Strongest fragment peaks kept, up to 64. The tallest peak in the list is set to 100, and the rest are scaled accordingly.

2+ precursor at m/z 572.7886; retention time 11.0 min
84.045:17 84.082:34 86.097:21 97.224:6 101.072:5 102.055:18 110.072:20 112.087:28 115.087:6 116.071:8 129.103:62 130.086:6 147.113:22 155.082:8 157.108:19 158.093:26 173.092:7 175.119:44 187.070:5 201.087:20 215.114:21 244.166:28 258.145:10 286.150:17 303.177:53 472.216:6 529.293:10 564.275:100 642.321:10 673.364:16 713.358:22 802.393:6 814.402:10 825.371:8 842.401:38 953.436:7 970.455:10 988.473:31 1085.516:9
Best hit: RGEEGLAEAGR (0.99)
Share of listed intensity explained: 70%
Cleavages seen: 6 of 10
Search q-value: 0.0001
Source protein: Uncharacterized protein (MXAN_6023, Q1CZL5)
Position in protein: 130-140
Organism: Myxococcus xanthus
Measured neutral mass: 1143.563 Da
Marked peaks: 175.119 [y1]; 303.177 [y3]; 673.364 [y7]; 988.473 [y10]; 472.216 [b4]; 642.321 [b6]; 713.358 [b7]; 842.401 [b8]; 970.455 [b10]; 157.108 [y1-H2O]; 158.093 [y1-NH3]; 215.114 [y2-NH3]; 286.150 [y3-NH3]; 825.371 [b8-NH3]; 953.436 [b10-NH3]; 814.402 [a8]; 564.275 [prec-NH3++]; 173.092 [int(AE-CO)]; 187.070 [int(GE)]; 201.087 [int(AE)]; 84.045 [E-H2O immonium]; 86.097 [L/I immonium]; 102.055 [E immonium]; 112.087 [R-NH3 immonium]

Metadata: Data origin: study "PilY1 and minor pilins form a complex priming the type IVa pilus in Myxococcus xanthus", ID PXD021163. The sample analysed here came from Myxococcus xanthus DK 1622. Experimental condition: strain: DK1622 derivative. The protein sample was treated with trypsin for digestion. Instrument: Q Exactive.